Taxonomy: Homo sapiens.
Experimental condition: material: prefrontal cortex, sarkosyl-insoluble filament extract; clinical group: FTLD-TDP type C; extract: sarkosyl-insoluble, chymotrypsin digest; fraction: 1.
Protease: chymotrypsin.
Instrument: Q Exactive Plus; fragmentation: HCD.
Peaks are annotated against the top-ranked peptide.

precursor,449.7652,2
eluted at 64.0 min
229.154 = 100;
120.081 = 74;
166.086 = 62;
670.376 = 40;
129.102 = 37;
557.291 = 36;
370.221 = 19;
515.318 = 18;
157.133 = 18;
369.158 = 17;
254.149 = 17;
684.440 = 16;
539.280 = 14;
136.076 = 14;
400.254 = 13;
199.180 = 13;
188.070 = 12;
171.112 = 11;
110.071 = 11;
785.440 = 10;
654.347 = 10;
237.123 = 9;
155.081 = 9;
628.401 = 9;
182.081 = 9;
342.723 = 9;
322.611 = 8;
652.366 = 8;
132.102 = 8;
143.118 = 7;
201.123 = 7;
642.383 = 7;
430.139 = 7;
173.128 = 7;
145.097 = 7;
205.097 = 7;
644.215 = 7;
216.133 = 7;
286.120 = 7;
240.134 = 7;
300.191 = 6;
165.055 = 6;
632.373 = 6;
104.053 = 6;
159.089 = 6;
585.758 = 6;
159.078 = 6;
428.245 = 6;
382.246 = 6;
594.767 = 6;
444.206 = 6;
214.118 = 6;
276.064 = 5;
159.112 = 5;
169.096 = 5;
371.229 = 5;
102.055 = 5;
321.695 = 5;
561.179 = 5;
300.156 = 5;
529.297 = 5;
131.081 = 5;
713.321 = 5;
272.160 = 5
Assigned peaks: 132.102 = y1 +L | 229.154 = y2 +P | 300.191 = y5^2 +KEL | 785.440 = y7 +GE | 171.112 = b2 +LG | 300.156 = b3 +E | 428.245 = b4 +K | 557.291 = b5 +E | 670.376 = b6 +L | 539.280 = b5-18 | 652.366 = b6-18 | 143.118 = a2 | 272.160 = a3 | 400.254 = a4 | 529.297 = a5 | 642.383 = a6 | 371.229 = int. KEL | 444.206 = int. GEKE | 102.055 = E immonium
Candidates: {"LGEKELPL": "very high, 98%"}
Mods: none
Monoisotopic mass: 897.5171 Da
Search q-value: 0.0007
Neutral mass: 897.516 Da